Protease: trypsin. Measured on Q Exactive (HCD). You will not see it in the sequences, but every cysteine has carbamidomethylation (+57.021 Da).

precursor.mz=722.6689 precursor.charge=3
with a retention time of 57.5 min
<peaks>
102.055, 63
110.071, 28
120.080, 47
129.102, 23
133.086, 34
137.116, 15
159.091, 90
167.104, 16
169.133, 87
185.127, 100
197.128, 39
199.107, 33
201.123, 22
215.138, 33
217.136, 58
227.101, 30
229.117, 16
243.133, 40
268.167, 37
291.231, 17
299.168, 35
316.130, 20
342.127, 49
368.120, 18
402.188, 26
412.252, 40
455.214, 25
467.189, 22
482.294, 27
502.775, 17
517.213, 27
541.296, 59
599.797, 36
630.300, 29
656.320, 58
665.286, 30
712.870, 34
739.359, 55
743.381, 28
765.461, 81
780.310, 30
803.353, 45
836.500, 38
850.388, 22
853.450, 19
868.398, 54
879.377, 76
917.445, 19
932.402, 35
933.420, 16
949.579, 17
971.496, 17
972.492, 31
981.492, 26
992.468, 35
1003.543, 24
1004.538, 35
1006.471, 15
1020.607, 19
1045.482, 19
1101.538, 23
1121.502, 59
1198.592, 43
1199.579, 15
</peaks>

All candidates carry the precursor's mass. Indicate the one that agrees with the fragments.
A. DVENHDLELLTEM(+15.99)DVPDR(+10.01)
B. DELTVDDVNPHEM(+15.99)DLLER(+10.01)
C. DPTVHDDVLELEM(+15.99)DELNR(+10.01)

Option C: DPTVHDDVLELEM(+15.99)DELNR(+10.01).

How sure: near certain, 99%
Peak labels:
102.055: imm(E)
110.071: imm(H)
185.127: y1
299.168: y2
368.120: internal HDD
402.188: y6++
412.252: y3
467.189: internal VHDD
541.296: y4
656.320: y5
665.286: b6
739.359: y6-CH4SO
780.310: b7
803.353: y6
868.398: y14-H2O++
879.377: b8
932.402: y7
992.468: b9
1045.482: y8
1121.502: b10